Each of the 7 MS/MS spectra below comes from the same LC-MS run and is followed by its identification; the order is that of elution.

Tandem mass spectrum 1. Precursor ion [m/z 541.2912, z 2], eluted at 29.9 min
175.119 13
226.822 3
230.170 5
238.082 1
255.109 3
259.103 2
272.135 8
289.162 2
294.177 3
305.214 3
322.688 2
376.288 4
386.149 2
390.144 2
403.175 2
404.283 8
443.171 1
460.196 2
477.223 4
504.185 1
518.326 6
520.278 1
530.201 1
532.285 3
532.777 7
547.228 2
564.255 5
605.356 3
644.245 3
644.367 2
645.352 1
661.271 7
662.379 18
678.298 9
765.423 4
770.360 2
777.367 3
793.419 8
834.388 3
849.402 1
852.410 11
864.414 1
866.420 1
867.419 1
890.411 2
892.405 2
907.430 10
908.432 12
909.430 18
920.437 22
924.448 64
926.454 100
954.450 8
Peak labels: 662.38: b4 | 175.12: y1 | 678.30: y6 | 793.42: b5 | 404.28: b1 | 272.14: y2-NH3 | 661.27: y6-NH3 | 532.78: precursor-NH3++ | 518.33: b2 | 564.26: y5 | 765.42: a5 | 477.22: y4 | 376.29: a1 | 605.36: b3 | 532.29: precursor-H2O++ | 305.21: intact tag | 259.10: NSG internal | 289.16: y2 | 547.23: y5-NH3 | 403.18: y3-NH3 | 644.37: b4-H2O | 460.20: y4-NH3 | 390.14: NSGM internal | 645.35: b4-NH3
Peptide call: (tmtpro)-VNSGMNR
Estimated confidence: 99%
Calculated mass: 1080.5671 Da

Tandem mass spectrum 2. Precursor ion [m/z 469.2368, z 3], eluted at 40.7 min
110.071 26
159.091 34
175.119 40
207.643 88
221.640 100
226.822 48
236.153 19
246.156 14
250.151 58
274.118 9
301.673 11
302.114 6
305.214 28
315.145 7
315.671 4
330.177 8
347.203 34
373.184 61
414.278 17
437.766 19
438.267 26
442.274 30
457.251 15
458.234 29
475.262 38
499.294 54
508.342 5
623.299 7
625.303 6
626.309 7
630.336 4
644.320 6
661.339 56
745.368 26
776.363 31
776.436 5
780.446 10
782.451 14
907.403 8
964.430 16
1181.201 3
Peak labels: 221.64: b1++ | 373.18: b4++ | 250.15: b2++ | 661.34: y5 | 499.29: b2 | 175.12: y1 | 475.26: y4 | 159.09: imm. W | 347.20: y3 | 776.36: y6 | 442.27: b1 | 458.23: y4-NH3 | 305.21: intact tag | 745.37: b4 | 110.07: imm. H | 414.28: a1 | 964.43: y8 | 457.25: y4-H2O | 246.16: y2 | 274.12: DW-CO internal | 330.18: y3-NH3 | 907.40: y7 | 315.15: WQ internal | 302.11: DW internal | 644.32: y5-NH3 | 630.34: b3 | 315.67: b3++
Peptide call: (tmtpro)-HGMDWQTAR
Estimated confidence: 99%
Calculated mass: 1404.6893 Da

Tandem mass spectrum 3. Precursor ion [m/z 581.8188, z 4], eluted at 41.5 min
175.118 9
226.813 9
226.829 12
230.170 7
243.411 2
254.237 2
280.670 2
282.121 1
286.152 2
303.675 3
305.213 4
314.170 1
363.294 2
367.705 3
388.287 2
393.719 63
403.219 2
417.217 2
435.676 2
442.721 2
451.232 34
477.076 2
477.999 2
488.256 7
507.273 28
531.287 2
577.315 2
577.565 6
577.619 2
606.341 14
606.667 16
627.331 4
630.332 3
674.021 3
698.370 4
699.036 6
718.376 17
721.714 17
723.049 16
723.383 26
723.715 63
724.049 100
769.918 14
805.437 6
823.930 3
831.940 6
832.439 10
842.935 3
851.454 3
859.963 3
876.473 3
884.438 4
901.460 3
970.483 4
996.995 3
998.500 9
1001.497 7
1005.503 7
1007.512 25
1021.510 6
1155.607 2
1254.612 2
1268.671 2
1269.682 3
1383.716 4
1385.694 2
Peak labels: 393.72: y7++ | 451.23: y8++ | 507.27: b2 | 606.67: y14+++ | 606.34: b3 | 769.92: b9++ | 832.44: b11-NH3++ | 175.12: y1 | 488.26: y4 | 577.57: precursor-NH3++++ | 805.44: b5 | 305.21: intact tag | 884.44: y8-NH3 | 627.33: y5-NH3 | 698.37: y6-NH3 | 851.45: y13-NH3++ | 901.46: y8 | 876.47: b6 | 859.96: y13++ | 442.72: y8-NH3++ | 577.32: precursor-H2O++++ | 417.22: y3 | 286.15: y2-NH3 | 314.17: y5-NH3++
Peptide call: (tmtpro)-SDVQAAK(tmtpro)DDAARANQR
Estimated confidence: 99%
Calculated mass: 2323.2490 Da

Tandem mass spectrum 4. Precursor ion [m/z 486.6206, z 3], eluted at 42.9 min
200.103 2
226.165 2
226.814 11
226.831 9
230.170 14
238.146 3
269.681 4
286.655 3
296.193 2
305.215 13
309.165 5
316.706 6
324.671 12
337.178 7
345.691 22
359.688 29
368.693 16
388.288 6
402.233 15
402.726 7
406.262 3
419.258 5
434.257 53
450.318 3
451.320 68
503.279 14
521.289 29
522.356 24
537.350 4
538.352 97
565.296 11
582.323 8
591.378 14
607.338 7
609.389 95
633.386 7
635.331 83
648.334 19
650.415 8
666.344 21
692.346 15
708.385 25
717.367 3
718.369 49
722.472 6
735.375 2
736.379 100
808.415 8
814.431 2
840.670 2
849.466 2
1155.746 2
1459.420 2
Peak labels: 736.38: b4 | 538.35: y2 | 609.39: y3 | 635.33: b3 | 451.32: y1 | 434.26: b1 | 718.37: b4-H2O | 521.29: b2 | 708.39: a4 | 503.28: b2-H2O | 591.38: y3-H2O | 305.22: intact tag | 607.34: a3 | 722.47: y4 | 269.68: y2++ | 406.26: a1 | 849.47: b5 | 296.19: y3-H2O++ | 226.17: y1++
Peptide call: (tmtpro)-ESNTLASK(tmtpro)
Estimated confidence: 99%
Calculated mass: 1456.8383 Da

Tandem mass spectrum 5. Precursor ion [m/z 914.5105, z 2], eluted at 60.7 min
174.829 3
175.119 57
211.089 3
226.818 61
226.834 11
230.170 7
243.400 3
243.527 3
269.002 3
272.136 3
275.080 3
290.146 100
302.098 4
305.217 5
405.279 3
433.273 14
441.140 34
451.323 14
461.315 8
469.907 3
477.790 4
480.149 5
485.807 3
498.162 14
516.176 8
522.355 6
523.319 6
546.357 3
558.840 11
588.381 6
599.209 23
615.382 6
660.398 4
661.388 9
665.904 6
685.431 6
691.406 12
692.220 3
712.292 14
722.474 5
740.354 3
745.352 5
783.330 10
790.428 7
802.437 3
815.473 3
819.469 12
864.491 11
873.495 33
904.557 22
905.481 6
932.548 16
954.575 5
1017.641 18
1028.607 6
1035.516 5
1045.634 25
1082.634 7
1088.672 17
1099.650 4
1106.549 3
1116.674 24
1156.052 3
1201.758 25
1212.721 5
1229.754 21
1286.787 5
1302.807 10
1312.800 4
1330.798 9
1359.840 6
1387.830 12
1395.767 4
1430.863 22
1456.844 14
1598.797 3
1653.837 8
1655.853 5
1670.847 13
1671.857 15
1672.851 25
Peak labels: 433.27: b1 | 451.32: y1 | 661.39: b3 | 790.43: b4 | 522.36: y2 | 722.47: y4 | 1035.52: b6 | 305.22: intact tag | 1395.77: y10 | 546.36: b2 | 1106.55: b7 | 405.28: a1
Peptide call: (tmtpro)-QIDEMNASIAK(tmtpro)
Estimated confidence: 90%
Calculated mass: 1827.0057 Da

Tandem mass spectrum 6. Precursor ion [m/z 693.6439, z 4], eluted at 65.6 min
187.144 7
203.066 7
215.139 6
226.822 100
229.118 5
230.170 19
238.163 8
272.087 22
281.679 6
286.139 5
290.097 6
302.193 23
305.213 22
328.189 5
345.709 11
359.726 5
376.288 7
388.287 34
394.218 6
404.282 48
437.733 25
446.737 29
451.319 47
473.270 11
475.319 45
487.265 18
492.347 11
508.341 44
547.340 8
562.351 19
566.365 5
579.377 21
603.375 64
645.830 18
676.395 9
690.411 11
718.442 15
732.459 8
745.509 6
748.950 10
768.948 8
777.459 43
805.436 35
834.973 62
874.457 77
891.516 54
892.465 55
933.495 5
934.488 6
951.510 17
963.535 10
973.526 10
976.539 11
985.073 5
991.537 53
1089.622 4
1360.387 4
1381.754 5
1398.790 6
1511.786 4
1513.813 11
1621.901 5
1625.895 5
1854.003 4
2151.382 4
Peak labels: 874.46: b6-H2O | 603.38: b3 | 892.47: b6 | 991.54: b7 | 404.28: b1 | 451.32: y1 | 475.32: b2 | 777.46: y8++ | 805.44: b5 | 272.09: SDS-H2O internal | 305.21: intact tag | 579.38: y2 | 562.35: y2-NH3 | 951.51: y5 | 690.41: b4 | 973.53: b7-H2O | 963.54: a7 | 748.95: y7++ | 676.40: y3-NH3 | 732.46: GLK(tmtpro)E internal | 768.95: y8-NH3++ | 203.07: SD internal | 376.29: a1 | 290.10: SDS internal | 281.68: y2-NH3++ | 933.50: y5-H2O
Peptide call: (tmtpro)-VAQSDSVINGLK(tmtpro)EENQK(tmtpro)
Estimated confidence: 90%
Calculated mass: 2770.5647 Da

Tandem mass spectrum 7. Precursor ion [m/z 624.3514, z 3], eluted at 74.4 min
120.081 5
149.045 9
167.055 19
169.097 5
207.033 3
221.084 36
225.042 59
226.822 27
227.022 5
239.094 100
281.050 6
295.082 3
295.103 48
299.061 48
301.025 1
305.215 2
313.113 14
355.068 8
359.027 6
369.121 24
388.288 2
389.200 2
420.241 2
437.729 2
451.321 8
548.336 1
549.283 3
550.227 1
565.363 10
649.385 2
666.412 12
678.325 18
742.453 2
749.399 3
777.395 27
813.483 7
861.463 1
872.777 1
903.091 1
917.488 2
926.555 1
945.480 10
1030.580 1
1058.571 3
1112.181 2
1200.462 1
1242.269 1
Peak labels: 777.40: b4 | 678.33: b3 | 666.41: y3 | 945.48: b6 | 565.36: y2 | 451.32: y1 | 813.48: y4 | 120.08: imm. F | 1058.57: b7 | 749.40: a4 | 549.28: b2 | 305.22: intact tag | 917.49: a6 | 420.24: b1 | 649.39: y3-NH3 | 548.34: y2-NH3 | 1030.58: a7 | 926.56: y5
Peptide call: (tmtpro)-DEEVPALFTNK(tmtpro)
Estimated confidence: 99%
Calculated mass: 1870.0333 Da

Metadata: For digestion, trypsin was used. Mass spectrometer: Orbitrap Fusion Lumos.